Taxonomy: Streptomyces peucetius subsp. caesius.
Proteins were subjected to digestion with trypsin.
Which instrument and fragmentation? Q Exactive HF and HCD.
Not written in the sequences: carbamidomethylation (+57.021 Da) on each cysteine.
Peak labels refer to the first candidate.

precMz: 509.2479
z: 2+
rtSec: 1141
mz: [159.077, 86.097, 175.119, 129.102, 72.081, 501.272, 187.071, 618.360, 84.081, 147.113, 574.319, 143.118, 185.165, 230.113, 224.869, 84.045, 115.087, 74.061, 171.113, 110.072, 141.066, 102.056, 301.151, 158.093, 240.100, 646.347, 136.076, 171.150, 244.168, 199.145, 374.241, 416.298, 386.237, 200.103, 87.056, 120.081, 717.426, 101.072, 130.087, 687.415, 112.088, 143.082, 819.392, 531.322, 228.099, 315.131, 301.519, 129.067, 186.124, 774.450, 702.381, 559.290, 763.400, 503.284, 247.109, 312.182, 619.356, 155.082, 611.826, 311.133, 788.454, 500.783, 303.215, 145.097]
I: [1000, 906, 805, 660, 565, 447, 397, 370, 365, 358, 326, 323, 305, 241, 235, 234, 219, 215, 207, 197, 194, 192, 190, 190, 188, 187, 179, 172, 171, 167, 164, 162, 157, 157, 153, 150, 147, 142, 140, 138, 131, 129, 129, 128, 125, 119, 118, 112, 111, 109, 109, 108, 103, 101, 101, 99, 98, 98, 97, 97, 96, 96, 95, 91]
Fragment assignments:
147.113 → y1 +K
374.241 → y3 +NL
503.284 → y4 +E
574.319 → y5 +A
702.381 → y6 +Q
187.071 → b2 +DA
129.102 → y1-H2O
130.087 → y1-NH3
159.077 → a2
315.131 → AEN internal
84.045 → imm. E-H2O
84.081 → imm. K-NH3
86.097 → imm. L/I
87.056 → imm. N
101.072 → imm. Q
102.056 → imm. E
Top hit: DAEQAENLK
ID confidence: 0.99
Runners-up: none
Elemental formula: C41H68N12O18
Precursor error: +3.7 ppm
Share of listed intensity explained: 37%
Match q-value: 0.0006
Protein match: DUF349 domain-containing protein (OGH68_06205, A0ABY6I2P8)
Protein's organism: Streptomyces peucetius
Precursor neutral mass: 1016.481 Da